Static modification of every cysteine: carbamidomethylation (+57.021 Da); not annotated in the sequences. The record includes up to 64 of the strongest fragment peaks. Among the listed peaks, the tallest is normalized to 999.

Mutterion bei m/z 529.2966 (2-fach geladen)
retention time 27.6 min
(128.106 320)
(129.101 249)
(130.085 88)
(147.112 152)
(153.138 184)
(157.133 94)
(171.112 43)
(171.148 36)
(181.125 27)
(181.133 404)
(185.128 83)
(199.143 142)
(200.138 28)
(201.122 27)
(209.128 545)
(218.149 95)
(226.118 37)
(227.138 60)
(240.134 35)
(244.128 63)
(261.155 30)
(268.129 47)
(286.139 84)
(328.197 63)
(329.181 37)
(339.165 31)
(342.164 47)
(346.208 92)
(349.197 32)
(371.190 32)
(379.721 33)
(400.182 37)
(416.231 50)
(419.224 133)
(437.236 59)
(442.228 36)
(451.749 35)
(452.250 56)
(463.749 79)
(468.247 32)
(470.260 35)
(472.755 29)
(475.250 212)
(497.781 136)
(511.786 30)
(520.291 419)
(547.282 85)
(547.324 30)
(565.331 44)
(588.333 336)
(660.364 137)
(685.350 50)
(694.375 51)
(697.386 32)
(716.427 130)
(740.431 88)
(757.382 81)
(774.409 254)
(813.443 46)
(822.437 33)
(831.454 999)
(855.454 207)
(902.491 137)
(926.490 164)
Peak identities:
ion	m/z
y1	147.11
y2	218.15
y3	346.21
y4	475.25
y5	588.33
y6	716.43
y7	831.45
y7++	416.23
y8	902.49
y8++	451.75
b2	227.14
b3	342.16
b4	470.26
y1-H2O	129.10
y1-NH3	130.09
y2-H2O	200.14
y2-NH3	201.12
y3-H2O	328.20
y3-NH3	329.18
y7-H2O	813.44
b2-H2O	209.13
b4-H2O	452.25
b5-H2O	565.33
b6-H2O	694.38
b7-H2O	822.44
a1	128.11
a2	199.14
precursor-H2O++	520.29
internal DK	244.13
internal IEQ	371.19
internal IEQA	442.23
Call: [Acetyl]-IADKIEQAK
Match confidence: highly likely, 85%
Could also be: other [less likely, 15%]
Modified residues: acetylation on the N-terminus; Molecular formula: C46H80N12O16; Calculated monoisotopic mass: 1056.5815 Da; Cleavages seen: 8 of 8; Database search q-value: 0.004; Source protein: Peptidase family M61 domain protein (Fjoh_2360, A5FHC7); Residues: 373-381; Neutral mass: 1056.579 Da

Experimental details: Sample species: Flavobacterium johnsoniae UW101. Experimental condition: strain: UW101; extract: SDS-PAGE gel bands, trypsin digest. Cleaved with trypsin. Mass spectrometer used: Orbitrap Fusion Lumos.